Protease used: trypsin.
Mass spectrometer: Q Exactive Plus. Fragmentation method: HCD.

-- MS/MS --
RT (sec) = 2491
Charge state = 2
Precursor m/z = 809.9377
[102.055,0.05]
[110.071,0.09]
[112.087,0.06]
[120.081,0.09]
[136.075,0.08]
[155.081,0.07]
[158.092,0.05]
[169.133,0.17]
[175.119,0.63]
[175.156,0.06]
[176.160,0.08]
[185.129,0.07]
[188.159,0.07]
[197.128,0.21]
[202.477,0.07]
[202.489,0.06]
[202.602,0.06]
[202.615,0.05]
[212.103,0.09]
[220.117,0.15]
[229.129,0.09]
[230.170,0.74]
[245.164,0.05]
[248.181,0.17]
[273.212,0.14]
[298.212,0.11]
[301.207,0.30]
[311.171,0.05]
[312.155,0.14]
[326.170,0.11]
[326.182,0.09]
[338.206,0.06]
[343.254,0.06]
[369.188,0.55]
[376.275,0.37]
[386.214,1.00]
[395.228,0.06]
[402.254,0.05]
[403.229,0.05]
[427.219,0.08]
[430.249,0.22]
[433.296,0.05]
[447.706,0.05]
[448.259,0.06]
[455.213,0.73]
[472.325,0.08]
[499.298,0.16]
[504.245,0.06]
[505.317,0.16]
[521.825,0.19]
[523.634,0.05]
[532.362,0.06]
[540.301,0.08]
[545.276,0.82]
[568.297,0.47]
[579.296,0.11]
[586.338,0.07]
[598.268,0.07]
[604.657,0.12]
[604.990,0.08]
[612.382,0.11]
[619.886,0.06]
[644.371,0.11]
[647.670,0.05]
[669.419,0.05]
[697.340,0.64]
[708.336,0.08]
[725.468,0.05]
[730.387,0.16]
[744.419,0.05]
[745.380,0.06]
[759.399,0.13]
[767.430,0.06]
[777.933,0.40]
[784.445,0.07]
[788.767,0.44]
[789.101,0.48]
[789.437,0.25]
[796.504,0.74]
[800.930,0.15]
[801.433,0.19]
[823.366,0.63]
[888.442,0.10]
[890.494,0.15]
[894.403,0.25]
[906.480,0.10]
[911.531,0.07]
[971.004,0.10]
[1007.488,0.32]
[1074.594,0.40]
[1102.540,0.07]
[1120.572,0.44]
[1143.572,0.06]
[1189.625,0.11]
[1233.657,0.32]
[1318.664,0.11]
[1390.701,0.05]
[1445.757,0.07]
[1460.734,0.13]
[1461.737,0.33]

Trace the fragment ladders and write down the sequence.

At charge 2+, a precursor m/z of 809.9377 gives a neutral mass of 1617.861 Da.

y series read C-terminus first; origin at water plus a proton (19.018):
y1 175.119: +156.101 = R
y 386.214: +211.095 = tentatively N + P, order unknown
y 499.298: +113.084 = L/I
y 612.382: +113.084 = L/I
y 725.468: +113.086 = L/I
y 796.504: +71.036 = A
y 911.531: +115.027 = D
y 1074.594: +163.063 = Y
y 1189.625: +115.031 = D
y 1318.664: +129.039 = E
Mass difference, last y ion to MH+: 300.20 = A with the terminal +229.16

b ladder (N-terminus first), start = proton (1.007):
b1 301.207: +300.200 = A with the terminal +229.16
b2 430.249: +129.042 = E
b3 545.276: +115.027 = D
b4 708.336: +163.060 = Y
b5 823.366: +115.030 = D
b6 894.403: +71.037 = A
b7 1007.488: +113.085 = L/I
b8 1120.572: +113.084 = L/I
b9 1233.657: +113.085 = L/I

Sequence with mass gaps: (+229.16)-AEDYDALLL[211.095 Da]R. Each L may be isoleucine.

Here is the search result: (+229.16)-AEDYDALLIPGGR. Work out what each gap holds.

211.095 = PGG (calculated 211.096)
Peptide mass: 1617.857 Da (calculated).

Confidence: 0.99
Fragment annotation:
m/z 102.055: immonium E
m/z 112.087: immonium R-17
m/z 136.075: immonium Y
m/z 155.081: internal PG
m/z 158.092: y1-17
m/z 175.119: y1
m/z 185.129: internal AL
m/z 212.103: internal PGG
m/z 230.170: intact tag
m/z 273.212: a1
m/z 298.212: internal ALL
m/z 301.207: b1
m/z 369.188: y4-17
m/z 386.214: y4
m/z 402.254: a2
m/z 430.249: b2
m/z 499.298: y5
m/z 545.276: b3
m/z 612.382: y6
m/z 708.336: b4
m/z 725.468: y7
m/z 796.504: y8
m/z 800.930: precursor-18^2
m/z 801.433: precursor-18^2+i
m/z 823.366: b5
m/z 894.403: b6
m/z 911.531: y9
m/z 1007.488: b7
m/z 1074.594: y10
m/z 1120.572: b8
m/z 1189.625: y11
m/z 1233.657: b9
m/z 1318.664: y12